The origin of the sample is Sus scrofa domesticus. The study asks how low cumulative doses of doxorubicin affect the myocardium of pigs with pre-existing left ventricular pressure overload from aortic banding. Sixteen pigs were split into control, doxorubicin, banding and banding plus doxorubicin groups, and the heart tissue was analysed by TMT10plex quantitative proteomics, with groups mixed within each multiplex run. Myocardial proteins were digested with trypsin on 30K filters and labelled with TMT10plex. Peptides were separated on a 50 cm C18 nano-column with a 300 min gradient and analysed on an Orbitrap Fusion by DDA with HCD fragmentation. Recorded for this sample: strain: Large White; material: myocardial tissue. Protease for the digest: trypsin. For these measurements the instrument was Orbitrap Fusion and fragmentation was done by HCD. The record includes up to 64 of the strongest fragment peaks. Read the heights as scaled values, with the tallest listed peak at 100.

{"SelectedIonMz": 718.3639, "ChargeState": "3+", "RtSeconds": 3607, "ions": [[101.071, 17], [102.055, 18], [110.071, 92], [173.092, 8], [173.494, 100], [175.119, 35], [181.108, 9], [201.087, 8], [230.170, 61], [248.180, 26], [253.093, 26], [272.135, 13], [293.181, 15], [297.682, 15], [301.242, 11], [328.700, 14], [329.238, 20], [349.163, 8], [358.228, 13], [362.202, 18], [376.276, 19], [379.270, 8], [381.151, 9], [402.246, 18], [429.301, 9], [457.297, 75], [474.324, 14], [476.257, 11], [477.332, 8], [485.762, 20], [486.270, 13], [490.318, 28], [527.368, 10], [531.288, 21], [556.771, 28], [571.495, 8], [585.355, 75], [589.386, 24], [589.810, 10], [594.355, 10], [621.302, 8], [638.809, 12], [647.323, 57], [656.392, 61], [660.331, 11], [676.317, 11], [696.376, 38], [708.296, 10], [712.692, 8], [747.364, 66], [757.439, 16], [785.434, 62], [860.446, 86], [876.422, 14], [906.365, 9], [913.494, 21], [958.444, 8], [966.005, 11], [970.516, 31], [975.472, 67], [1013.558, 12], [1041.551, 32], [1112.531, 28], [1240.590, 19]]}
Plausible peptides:
1) (tmt)-AGVQAEQGAHDISEELNR | firm
Chemical formula: C86[13C]4H146N27[15N]O33; Theoretical neutral mass: 2152.0712 Da; Precursor mass error: -0.6 ppm; Backbone bonds with an ion: 15 of 17; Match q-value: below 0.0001; Precursor neutral mass: 2152.070 Da; Stretches of unproven order: A1-G2, L16-N17
Peak labels: {"101.071": "imm(Q)", "102.055": "imm(E)", "110.071": "imm(H)", "173.092": "internal-AE-CO", "175.119": "y1", "201.087": "internal-AE", "230.170": "cleaved tag", "253.093": "internal-HD", "272.135": "y2-NH3", "358.228": "b2", "381.151": "internal-GAHD", "402.246": "y3", "429.301": "a3", "457.297": "b3", "531.288": "y4", "556.771": "y9 2+", "585.355": "b4", "589.810": "b10 2+", "638.809": "b11-NH3 2+", "647.323": "b11 2+", "656.392": "b5", "660.331": "y5", "676.317": "y12-NH3 2+", "712.692": "precursor-NH3 3+", "747.364": "y6", "757.439": "a6", "785.434": "b6", "860.446": "y7", "876.422": "b15 2+", "913.494": "b7", "958.444": "y8-NH3", "970.516": "b8", "975.472": "y8", "1013.558": "a9", "1041.551": "b9", "1112.531": "y9", "1240.590": "y11"}